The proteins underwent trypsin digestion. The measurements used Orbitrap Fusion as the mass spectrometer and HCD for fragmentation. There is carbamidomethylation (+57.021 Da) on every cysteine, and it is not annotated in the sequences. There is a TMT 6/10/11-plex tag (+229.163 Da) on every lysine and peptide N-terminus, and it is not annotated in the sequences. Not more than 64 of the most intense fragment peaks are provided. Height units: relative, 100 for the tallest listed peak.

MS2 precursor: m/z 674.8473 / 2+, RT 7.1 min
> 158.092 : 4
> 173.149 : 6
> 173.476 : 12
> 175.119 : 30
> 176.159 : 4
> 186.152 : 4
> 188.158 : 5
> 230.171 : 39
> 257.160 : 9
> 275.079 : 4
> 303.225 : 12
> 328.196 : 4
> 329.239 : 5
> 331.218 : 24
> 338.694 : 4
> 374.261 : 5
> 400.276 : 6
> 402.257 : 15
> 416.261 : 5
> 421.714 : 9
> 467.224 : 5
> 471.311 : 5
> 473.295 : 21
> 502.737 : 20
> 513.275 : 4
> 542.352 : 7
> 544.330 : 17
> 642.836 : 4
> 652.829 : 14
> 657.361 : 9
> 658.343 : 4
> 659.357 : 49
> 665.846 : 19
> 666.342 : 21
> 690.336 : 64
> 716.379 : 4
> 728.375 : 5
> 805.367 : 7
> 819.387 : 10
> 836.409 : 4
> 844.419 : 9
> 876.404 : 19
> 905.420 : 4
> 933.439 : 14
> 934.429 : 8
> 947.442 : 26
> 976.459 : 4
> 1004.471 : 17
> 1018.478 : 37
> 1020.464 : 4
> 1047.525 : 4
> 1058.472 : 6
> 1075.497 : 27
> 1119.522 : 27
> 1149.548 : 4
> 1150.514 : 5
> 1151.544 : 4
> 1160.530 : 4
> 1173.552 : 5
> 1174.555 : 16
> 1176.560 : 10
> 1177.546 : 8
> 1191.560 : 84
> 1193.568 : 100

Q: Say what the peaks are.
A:
158.092	y1-NH3
175.119	y1
230.171	intact tag
257.160	y2-NH3
275.079	int(CN)
303.225	a1
328.196	y3-NH3
331.218	b1
374.261	a2
402.257	b2
416.261	y4
473.295	b3
513.275	y5-NH3
544.330	b4
659.357	b5
665.846	p-H2O++
666.342	p-NH3++
690.336	y6
805.367	y7
819.387	b6
876.404	y8
933.439	b7
947.442	y9
1004.471	b8
1018.478	y10
1058.472	b9-NH3
1075.497	b9
1174.555	b10

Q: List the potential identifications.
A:
#1 TAAADCNAAVR: 99%

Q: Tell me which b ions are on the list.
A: b1, b2, b3, b4, b5, b6, b7, b8, b9 and b10.

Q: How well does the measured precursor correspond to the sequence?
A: Taking 674.8457 as the calculated m/z, the error equals +2.4 ppm.